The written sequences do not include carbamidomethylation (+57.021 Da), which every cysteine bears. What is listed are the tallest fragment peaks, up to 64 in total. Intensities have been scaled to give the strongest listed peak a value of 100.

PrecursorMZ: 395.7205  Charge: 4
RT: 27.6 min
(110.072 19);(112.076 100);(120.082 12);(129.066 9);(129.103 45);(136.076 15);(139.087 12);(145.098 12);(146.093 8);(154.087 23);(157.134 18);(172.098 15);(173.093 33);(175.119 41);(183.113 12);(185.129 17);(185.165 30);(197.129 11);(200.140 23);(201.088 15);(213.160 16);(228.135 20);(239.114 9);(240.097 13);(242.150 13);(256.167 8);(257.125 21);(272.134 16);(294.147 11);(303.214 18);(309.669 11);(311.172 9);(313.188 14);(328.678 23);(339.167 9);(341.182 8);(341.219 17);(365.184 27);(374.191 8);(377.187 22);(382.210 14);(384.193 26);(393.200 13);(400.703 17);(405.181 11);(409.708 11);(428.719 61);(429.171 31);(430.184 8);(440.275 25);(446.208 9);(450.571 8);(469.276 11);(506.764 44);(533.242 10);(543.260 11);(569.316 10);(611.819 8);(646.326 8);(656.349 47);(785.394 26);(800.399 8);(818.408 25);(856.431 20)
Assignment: VLQQVK(fo)AESEHKR
Confidence: 90%
PTMs: formylation on K6 | Elemental formula: C67H114N22O22 | Theoretical neutral mass: 1578.8478 Da | Mass error: +3.2 ppm | Matched intensity: 37% | Cleavages seen: 11 of 12 | Precursor neutral mass: 1578.853 Da | Stretches of unproven order: V1-L2
Interpreted peaks: 110.072 imm. H | 175.119 y1 | 185.165 a2 | 213.160 b2 | 303.214 y2 | 328.678 y5(2+) | 341.219 b3 | 384.193 y6-18(2+) | 393.200 y6(2+) | 428.719 y7(2+) | 440.275 y3 | 469.276 b4 | 506.764 y8(2+) | 569.316 y4 | 611.819 y10-17(2+) | 656.349 y5 | 785.394 y6 | 856.431 y7

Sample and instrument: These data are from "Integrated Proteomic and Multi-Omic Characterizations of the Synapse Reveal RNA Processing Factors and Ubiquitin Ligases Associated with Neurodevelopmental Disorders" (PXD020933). The study's record names Homo sapiens and Mus musculus. Cleaved with trypsin. Recorded with HCD fragmentation (instrument: Q Exactive).